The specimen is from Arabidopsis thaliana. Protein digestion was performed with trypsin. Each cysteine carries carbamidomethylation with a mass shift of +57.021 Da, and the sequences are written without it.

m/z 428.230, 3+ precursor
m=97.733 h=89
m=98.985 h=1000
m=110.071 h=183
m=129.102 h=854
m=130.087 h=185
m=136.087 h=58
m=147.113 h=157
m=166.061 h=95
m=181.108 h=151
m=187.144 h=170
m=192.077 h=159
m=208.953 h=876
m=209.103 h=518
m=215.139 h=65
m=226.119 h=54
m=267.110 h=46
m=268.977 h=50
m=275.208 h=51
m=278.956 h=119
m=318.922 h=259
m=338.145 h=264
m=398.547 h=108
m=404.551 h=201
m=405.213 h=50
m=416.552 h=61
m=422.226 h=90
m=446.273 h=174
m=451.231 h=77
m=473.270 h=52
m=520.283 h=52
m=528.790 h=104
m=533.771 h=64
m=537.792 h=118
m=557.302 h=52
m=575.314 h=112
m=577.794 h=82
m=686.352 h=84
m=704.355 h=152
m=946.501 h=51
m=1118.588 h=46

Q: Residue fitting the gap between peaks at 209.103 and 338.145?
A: The interval measures 129.042 and matches glutamate (E), residue mass 129.043.

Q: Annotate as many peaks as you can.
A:
immonium H	110.071
y1-H2O	129.102
y1-NH3	130.087
y1	147.113
a2	181.108
b2	209.103
b4^2	226.119
y2	275.208
b3	338.145
y10^3	404.551
p-H2O^3	422.226
y4	446.273
b4	451.231
y8^2	473.270
y9-H2O^2	528.790
y9^2	537.792
y5-H2O	557.302
y5	575.314
y6-H2O	686.352
y6	704.355

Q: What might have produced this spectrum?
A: AHELKEEGNKK
Reliability: 99%